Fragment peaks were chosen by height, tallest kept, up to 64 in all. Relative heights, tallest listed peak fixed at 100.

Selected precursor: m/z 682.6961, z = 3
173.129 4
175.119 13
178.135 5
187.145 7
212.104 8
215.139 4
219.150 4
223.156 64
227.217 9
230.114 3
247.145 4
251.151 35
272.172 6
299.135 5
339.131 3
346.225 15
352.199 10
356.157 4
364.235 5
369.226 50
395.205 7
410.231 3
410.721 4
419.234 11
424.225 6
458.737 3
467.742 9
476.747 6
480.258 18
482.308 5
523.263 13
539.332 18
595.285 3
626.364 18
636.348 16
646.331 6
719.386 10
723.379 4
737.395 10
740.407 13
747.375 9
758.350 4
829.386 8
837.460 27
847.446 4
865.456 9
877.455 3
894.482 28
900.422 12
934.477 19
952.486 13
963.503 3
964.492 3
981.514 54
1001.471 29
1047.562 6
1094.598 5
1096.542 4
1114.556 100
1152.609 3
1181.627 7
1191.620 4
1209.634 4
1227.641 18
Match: ASVHQLTQSLSGPNSGLPPR
Estimated probability: 99%
Runners-up: n/a
PTMs: none
Calculated mass: 2045.0654 Da
Precursor error: +0.5 ppm
Bonds covered: 16 of 19
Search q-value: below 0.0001
Protein match: Dihydropteridine reductase (qdprb.2, A0A2R8PY37)
Protein positions: 167-186
Taxon: Danio rerio
Labelled peaks:
  175.119 y1
  187.145 int(LT-28)
  212.104 int(PN)
  215.139 int(LT)
  230.114 int(TQ)
  272.172 y2
  299.135 int(PNS)
  352.199 y3-17
  356.157 int(SGPN)
  369.226 y3
  395.205 b4
  410.231 y8-18(2+)
  410.721 y8-17(2+)
  419.234 y8(2+)
  424.225 b8-18(2+)
  467.742 b9-18(2+)
  476.747 b9(2+)
  482.308 y4
  523.263 b5
  539.332 y5
  626.364 y6
  636.348 b6
  719.386 b7-18
  723.379 y7-17
  737.395 b7
  740.407 y7
  837.460 y8
  847.446 b8-18
  865.456 b8
  877.455 y9-17
  894.482 y9
  934.477 b9-18
  952.486 b9
  963.503 y10-18
  964.492 y10-17
  981.514 y10
  1047.562 b10-18
  1094.598 y11
  1152.609 b11
  1181.627 y12
  1191.620 b12-18
  1209.634 b12
Likely also present: HILTAAYDTGFR (2+, m/z 682.85): b2 251.151, b3 364.235, y4 480.258, y5 595.285, y6 758.350, y7 829.386, y8 900.422, y9 1001.471, y10 1114.556, y11 1227.641

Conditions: Sample species: Danio rerio. Protease for the digest: trypsin. Precursors were fragmented using HCD.